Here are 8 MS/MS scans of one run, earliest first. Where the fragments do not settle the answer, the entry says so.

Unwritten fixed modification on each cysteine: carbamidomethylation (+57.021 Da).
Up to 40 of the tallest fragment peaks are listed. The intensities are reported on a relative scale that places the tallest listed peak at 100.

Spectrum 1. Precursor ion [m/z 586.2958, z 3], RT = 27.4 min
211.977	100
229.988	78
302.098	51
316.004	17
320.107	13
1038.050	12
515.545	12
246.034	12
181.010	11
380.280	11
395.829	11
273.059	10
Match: no confident match

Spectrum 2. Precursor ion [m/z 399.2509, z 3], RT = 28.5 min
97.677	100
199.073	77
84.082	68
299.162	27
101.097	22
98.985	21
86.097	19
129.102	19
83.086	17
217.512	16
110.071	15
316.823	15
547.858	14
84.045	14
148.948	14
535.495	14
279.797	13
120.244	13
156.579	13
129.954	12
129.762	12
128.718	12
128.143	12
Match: KILPIIDDLR, probability 55%; or something unlisted, probability 45%
Identified fragments: 84.08 (immonium K-NH3), 86.10 (immonium L/I)

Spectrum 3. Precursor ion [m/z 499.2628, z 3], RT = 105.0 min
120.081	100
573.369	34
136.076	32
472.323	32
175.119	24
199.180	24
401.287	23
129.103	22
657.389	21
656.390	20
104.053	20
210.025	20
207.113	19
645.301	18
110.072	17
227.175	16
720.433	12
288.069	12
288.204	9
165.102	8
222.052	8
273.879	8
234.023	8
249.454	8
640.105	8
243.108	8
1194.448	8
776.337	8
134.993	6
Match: unidentified

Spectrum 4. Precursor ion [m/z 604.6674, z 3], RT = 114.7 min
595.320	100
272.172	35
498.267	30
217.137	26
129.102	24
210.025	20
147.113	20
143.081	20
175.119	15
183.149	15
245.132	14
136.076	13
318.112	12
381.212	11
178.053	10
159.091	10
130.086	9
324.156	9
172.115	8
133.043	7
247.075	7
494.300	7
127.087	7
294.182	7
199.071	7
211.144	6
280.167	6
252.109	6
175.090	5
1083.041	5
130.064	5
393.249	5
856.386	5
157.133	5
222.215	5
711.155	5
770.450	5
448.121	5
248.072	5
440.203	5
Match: AAMDALLLRPHEISFK, probability 90%
Mods: none
Mass error: +2.2 ppm
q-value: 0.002
From protein: Uncharacterized protein (LtaPh_2416000, A0A640KHH7)
Residues: 924-939
Identified fragments: 129.10 (y1-H2O), 130.09 (y1-NH3), 143.08 (b2), 147.11 (y1), 294.18 (y2), 318.11 (int(AMD)), 381.21 (y3), 494.30 (y4), 498.27 (y8-H2O++), 595.32 (b11++)

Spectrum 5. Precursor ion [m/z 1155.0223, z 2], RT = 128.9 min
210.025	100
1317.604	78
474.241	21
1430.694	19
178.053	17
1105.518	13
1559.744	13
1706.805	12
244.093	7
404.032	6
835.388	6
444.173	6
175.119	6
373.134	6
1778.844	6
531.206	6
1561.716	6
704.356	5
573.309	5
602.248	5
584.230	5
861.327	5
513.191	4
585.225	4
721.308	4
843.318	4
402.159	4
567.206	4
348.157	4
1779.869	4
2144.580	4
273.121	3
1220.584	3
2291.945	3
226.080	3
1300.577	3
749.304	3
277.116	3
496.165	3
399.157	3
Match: unassigned
Seems to contain ions of: SANEEAFELPDGNVMMVGNQR, 2+, precursor 1154.52. Ions: 175.12 (y1), 273.12 (b3), 402.16 (b4), 474.24 (y4), 531.21 (b5), 573.31 (y5), 835.39 (y7), 1105.52 (y10), 1317.60 (y12), 1430.69 (y13), 1706.81 (y15)

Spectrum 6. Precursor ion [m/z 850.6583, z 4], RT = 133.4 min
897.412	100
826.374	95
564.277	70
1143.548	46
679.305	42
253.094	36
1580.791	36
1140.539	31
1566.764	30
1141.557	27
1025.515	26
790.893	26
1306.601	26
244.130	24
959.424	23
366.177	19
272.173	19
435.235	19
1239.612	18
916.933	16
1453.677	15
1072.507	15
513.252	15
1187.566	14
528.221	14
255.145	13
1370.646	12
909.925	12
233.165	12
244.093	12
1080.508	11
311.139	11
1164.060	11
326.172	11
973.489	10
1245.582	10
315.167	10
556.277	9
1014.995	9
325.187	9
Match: none found

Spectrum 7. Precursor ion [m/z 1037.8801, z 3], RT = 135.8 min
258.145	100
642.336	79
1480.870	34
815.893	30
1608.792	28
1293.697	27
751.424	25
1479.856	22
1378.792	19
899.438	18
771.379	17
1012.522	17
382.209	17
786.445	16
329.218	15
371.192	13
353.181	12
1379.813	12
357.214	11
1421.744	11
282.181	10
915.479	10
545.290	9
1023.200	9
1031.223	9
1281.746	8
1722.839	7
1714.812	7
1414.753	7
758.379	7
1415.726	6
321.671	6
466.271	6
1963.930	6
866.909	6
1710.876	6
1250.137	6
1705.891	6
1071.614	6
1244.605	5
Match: no confident match
Seems to contain ions of: SVAVPLGNPETVKQMYEVQILKDADGAPALLQEPPSWR, 4+, precursor 1037.54. Ions: 258.15 (b3), 357.21 (b4), 642.34 (y5), 771.38 (y6), 899.44 (y7), 1012.52 (y8), 1293.70 (y11), 1722.84 (y16)

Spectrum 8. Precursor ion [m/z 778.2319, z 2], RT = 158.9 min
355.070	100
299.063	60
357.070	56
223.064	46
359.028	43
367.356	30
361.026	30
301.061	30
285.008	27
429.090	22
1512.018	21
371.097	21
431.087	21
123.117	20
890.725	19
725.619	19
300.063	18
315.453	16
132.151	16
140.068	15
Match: no confident match

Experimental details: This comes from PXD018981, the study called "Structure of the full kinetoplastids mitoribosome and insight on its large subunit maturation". The study's record names Leishmania tarentolae and Trypanosoma cruzi cruzi. Protease used: trypsin. Instrument = Q Exactive; fragmentation = HCD.